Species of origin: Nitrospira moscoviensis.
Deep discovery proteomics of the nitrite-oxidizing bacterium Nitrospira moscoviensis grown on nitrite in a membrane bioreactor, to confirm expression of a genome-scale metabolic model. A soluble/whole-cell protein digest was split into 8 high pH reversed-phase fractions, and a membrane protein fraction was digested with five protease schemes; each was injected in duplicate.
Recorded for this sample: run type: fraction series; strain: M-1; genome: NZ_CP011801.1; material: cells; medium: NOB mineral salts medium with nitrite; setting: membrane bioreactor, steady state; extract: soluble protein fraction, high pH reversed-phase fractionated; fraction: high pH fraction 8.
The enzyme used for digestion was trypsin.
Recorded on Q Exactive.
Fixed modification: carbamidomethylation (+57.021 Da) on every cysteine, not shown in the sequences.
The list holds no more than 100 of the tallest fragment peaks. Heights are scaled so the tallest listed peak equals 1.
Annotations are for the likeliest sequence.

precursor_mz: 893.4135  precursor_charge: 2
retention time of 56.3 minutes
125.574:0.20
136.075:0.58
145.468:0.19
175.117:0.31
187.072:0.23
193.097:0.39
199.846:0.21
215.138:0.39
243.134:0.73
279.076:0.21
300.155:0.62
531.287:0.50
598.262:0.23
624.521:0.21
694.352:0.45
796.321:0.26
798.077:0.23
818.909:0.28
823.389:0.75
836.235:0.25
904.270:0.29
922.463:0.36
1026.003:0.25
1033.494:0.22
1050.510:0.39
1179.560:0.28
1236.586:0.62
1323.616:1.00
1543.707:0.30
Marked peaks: y1 175.117; y4 531.287; y5 694.352; y6 823.389; y7 922.463; y8 1050.510; y9 1179.560; y10 1236.586; y11 1323.616; y13 1543.707; b2 243.134; b3 300.155; y8-NH3 1033.494; a2 215.138; int EG 187.072; imm Y 136.075
Call: IEGYSGEQVEYLNER (99%)
Mods: none
Molecular formula: C77H116N20O29
Bonds covered: 11 of 14
Residues whose order the peaks leave open: I1-E2, L12-E14